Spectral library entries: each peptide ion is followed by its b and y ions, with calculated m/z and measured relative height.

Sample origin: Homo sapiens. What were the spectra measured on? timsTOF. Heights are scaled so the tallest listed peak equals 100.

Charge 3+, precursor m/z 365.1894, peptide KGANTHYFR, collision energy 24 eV
483.233   100 <y8 2+>
622.310   55 <y4>
485.251   52 <y3>
362.182   50 <y5 2+>
454.722   45 <y7 2+>
371.204   37 <b4>
723.357   33 <y5>
419.204   27 <y6 2+>
305.159   25 <b6 2+>
837.400   24 <y6>
322.187   17 <y2>

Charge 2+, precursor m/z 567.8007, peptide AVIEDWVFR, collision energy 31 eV
607.335   100 <y4>
964.489   64 <y7>
722.362   64 <y5>
284.197   58 <b3>
421.256   56 <y3>
714.346   35 <b6>
413.239   34 <b4>
851.405   30 <y6>
322.187   23 <y2>
1063.557   19 <y8>

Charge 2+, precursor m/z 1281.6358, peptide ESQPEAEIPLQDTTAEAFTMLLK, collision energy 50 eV
504.321   100 <y4>
823.475   99 <y7>
1678.872   67 <y15>
771.316   65 <b7>
884.400   48 <b8>

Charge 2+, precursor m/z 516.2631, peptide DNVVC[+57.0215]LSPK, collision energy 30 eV
703.381   100 <y6>
604.312   85 <y5>
802.449   58 <y7>
788.361   40 <b7>
329.146   39 <b3>
230.077   35 <b2>
331.198   35 <y3>
244.166   29 <y2>
444.282   25 <y4>
916.492   22 <y8>
428.214   14 <b4>

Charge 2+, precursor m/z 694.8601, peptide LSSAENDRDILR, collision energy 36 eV
787.442   100 <y6>
672.415   95 <y5>
1101.517   75 <b10>
988.433   63 <b9>
1214.601   61 <b11>
401.287   35 <y3>

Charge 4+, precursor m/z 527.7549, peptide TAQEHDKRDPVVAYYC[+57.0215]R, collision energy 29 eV
498.213   100 <y3>
661.276   83 <y4>
639.315   79 <b11 2+>
682.279   76 <b6>
732.313   75 <y5>
589.781   51 <b10 2+>
541.255   49 <b9 2+>
649.819   38 <y10 2+>
335.150   38 <y2>
567.252   32 <b5>
301.151   32 <b3>
839.910   29 <y13 2+>
688.849   28 <b12 2+>
724.368   28 <b13 2+>
1027.503   27 <y8>
483.741   26 <b8 2+>
771.380   26 <y12 2+>
831.382   26 <y6>
904.431   25 <y14 2+>
331.142   19 <y4 2+>
430.193   19 <b4>
810.374   17 <b7>
930.450   16 <y7>
1081.502   16 <b9>
514.255   10 <y8 2+>

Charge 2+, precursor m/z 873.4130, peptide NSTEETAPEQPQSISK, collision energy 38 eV
561.215   100 <b5>
562.320   90 <y5>
1087.454   74 <b10>
733.300   71 <b7>
787.431   71 <y7>
1512.681   67 <b14>
434.261   61 <y4>
1013.526   36 <y9>
1312.565   35 <b12>
659.372   32 <y6>
1185.611   32 <y11>
1084.563   30 <y10>

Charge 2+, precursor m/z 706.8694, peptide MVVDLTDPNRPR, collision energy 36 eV
639.369   100 <y5>
754.395   88 <y6>
330.185   82 <b3>
272.172   80 <y2>
558.296   78 <b5>
774.370   62 <b7>
1141.567   62 <b10>
231.116   56 <b2>
445.212   55 <b4>
1238.620   45 <b11>
659.343   42 <b6>
1182.623   34 <y10>
1083.554   22 <y9>
855.443   20 <y7>

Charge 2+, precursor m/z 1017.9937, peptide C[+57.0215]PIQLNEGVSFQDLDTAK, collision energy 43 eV
547.309   100 <y5>
371.175   90 <b3>
790.394   85 <y7>
612.317   74 <b5>
1180.584   68 <y11>
499.233   57 <b4>
912.424   54 <b8>
855.403   51 <b7>
1423.670   51 <y13>
434.225   49 <y4>
662.336   41 <y6>
937.463   40 <y8>
1011.493   38 <b9>
1536.754   35 <y14>
1024.495   30 <y9>

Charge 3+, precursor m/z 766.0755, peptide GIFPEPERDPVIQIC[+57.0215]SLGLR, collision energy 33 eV
990.023   100 <y17 2+>
345.224   33 <y3>
458.309   29 <y4>
763.927   29 <y13 2+>
946.514   28 <y8>
739.886   28 <b13 2+>
569.780   28 <b10 2+>
318.181   26 <b3>
1059.598   22 <y9>
1237.621   20 <b11>
1063.557   19 <y18 2+>
619.314   19 <b11 2+>
675.856   19 <b12 2+>
409.731   19 <y7 2+>
1041.500   18 <b9>
641.329   17 <b6>
705.371   17 <y6>
1255.719   14 <y11>
876.975   14 <y15 2+>
1478.764   12 <b13>
545.341   11 <y5>
926.473   11 <b8>
1138.553   11 <b10>
941.496   9 <y16 2+>
770.372   8 <b7>
530.303   8 <y9 2+>
818.455   8 <y7>

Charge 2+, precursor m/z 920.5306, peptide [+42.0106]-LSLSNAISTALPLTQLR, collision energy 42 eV
628.330   100 <b6>
727.446   74 <y6>
517.309   37 <y4>
1012.615   36 <y9>
557.293   34 <b5>
1397.811   34 <y13>
1283.768   34 <y12>
840.530   31 <y7>
911.567   30 <y8>
1000.531   30 <b10>
741.414   26 <b7>
443.250   24 <b4>
828.446   24 <b8>
416.262   24 <y3>
1099.647   23 <y10>
1212.731   15 <y11>
1484.843   13 <y14>
1424.800   10 <b14>
1113.615   8 <b11>

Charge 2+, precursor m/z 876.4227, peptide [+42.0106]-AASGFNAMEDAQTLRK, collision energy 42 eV
1162.589   100 <y10>
1276.631   73 <y11>
960.511   61 <y8>
590.257   59 <b6>
831.468   51 <y7>
716.441   41 <y6>
921.377   40 <b9>
645.404   27 <y5>
661.294   26 <b7>
1480.721   25 <y13>
1091.551   22 <y9>